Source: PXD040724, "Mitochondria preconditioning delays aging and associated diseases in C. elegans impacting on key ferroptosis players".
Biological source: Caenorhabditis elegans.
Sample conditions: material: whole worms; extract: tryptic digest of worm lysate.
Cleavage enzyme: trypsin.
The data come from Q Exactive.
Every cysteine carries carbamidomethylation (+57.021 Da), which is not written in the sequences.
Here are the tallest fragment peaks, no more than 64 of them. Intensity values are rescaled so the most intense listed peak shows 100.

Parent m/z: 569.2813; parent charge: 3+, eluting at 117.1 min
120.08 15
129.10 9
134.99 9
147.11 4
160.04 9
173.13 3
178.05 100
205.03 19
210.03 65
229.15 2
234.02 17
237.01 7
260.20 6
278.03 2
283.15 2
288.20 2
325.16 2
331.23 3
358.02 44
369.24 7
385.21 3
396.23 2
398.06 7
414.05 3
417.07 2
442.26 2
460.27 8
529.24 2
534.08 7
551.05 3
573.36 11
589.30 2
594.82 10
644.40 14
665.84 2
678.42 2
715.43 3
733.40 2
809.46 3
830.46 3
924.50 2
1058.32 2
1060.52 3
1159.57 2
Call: GASSMIVDDDAAIEALK - 90%
Error: -1.1 ppm | Intensity explained: 17% | Bonds covered: 10 of 16 | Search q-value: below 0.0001 | Protein: E1 ubiquitin-activating enzyme (uba-1, Q27481) | Neutral mass: 1704.822 Da
What each peak is:
  129.10 y1-H2O
  147.11 y1
  260.20 y2
  331.23 y3
  442.26 y4-H2O
  460.27 y4
  529.24 b6-H2O
  573.36 y5
  644.40 y6
  715.43 y7
  830.46 y8
  1060.52 y10
  1159.57 y11